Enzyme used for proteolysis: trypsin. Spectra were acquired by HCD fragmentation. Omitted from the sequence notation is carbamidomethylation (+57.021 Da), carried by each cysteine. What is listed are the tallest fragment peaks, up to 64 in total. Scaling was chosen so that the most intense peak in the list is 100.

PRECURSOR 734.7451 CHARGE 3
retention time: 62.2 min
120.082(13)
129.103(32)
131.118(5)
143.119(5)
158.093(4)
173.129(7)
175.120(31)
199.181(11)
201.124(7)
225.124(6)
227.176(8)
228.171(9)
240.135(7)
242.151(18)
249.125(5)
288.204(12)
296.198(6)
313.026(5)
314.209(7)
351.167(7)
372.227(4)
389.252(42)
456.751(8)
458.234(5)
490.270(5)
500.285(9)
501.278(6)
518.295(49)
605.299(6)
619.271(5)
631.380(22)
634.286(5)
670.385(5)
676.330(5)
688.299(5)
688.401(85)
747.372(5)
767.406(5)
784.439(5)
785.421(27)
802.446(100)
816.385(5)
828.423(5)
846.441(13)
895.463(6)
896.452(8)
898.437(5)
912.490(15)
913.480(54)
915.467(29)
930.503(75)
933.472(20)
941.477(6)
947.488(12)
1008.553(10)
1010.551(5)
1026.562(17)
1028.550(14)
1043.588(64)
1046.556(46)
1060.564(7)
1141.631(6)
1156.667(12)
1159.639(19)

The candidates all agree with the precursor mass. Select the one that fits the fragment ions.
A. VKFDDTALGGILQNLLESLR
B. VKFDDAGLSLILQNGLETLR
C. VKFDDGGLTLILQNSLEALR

B, i.e. VKFDDAGLSLILQNGLETLR. b and y ion matches: 6 for A, 18 for B and 13 for C.

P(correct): 98%
Fragment matches: 175.120 = y1, 288.204 = y2, 389.252 = y3, 518.295 = y4, 631.380 = y5, 688.401 = y6, 802.446 = y7, 930.503 = y8, 1043.588 = y9, 1156.667 = y10, 228.171 = b2, 490.270 = b4, 605.299 = b5, 676.330 = b6, 846.441 = b8, 933.472 = b9, 1046.556 = b10, 1159.639 = b11, 158.093 = y1-NH3, 372.227 = y3-NH3, 500.285 = y4-H2O, 670.385 = y6-H2O, 784.439 = y7-H2O, 785.421 = y7-NH3, 912.490 = y8-H2O, 913.480 = y8-NH3, 456.751 = y8-H2O++, 1026.562 = y9-NH3, 828.423 = b8-H2O, 915.467 = b9-H2O, 458.234 = b9-H2O++, 1028.550 = b10-H2O, 1141.631 = b11-H2O, 173.129 = int(LS-CO), 199.181 = int(LI-CO), 201.124 = int(LS), 227.176 = int(LI), 242.151 = int(LQ), 296.198 = int(LSL-H2O), 314.209 = int(LSL), 120.082 = immonium F